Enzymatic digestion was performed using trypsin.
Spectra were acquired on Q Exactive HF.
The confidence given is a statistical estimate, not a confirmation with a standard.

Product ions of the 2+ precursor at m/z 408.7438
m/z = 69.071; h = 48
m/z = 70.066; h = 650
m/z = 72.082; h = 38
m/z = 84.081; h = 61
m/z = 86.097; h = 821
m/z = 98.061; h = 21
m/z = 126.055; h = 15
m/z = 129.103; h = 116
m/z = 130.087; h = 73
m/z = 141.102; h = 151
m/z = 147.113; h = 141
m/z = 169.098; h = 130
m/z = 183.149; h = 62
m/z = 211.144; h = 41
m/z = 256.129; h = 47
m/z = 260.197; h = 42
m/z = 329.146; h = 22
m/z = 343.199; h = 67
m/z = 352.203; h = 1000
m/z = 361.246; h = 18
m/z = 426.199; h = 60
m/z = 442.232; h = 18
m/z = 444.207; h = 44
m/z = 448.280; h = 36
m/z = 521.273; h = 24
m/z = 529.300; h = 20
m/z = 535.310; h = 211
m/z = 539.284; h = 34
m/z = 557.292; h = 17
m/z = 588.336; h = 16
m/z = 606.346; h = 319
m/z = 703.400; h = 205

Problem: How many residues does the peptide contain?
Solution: Length: 8 residues.

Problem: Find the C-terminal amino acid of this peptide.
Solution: Lysine, K.

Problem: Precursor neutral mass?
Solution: 815.473 Da. Working: subtract the proton mass 1.00728 from the m/z, then multiply by 2.

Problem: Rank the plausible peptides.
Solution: IPASSTLK
Chance of being right: 99%

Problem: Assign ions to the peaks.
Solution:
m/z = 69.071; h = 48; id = unassigned
m/z = 70.066; h = 650; id = immonium P
m/z = 72.082; h = 38; id = unassigned
m/z = 84.081; h = 61; id = immonium K-NH3
m/z = 86.097; h = 821; id = immonium L/I
m/z = 98.061; h = 21; id = unassigned
m/z = 126.055; h = 15; id = unassigned
m/z = 129.103; h = 116; id = y1-H2O
m/z = 130.087; h = 73; id = y1-NH3
m/z = 141.102; h = 151; id = int PA-CO
m/z = 147.113; h = 141; id = y1
m/z = 169.098; h = 130; id = int PA
m/z = 183.149; h = 62; id = a2
m/z = 211.144; h = 41; id = b2
m/z = 256.129; h = 47; id = int PAS
m/z = 260.197; h = 42; id = y2
m/z = 329.146; h = 22; id = unassigned
m/z = 343.199; h = 67; id = y7-H2O^2+
m/z = 352.203; h = 1000; id = y7^2+
m/z = 361.246; h = 18; id = y3
m/z = 426.199; h = 60; id = unassigned
m/z = 442.232; h = 18; id = unassigned
m/z = 444.207; h = 44; id = int PASST
m/z = 448.280; h = 36; id = y4
m/z = 521.273; h = 24; id = unassigned
m/z = 529.300; h = 20; id = a6
m/z = 535.310; h = 211; id = y5
m/z = 539.284; h = 34; id = b6-H2O
m/z = 557.292; h = 17; id = b6
m/z = 588.336; h = 16; id = y6-H2O
m/z = 606.346; h = 319; id = y6
m/z = 703.400; h = 205; id = y7

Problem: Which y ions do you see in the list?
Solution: y1, y2, y3, y4, y5, y6 and y7.

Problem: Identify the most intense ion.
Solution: The peak at m/z 352.203 is assigned to y7^2+, which represents the last 7 residues (PASSTLK), charge 2+.

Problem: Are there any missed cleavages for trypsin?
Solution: There are none.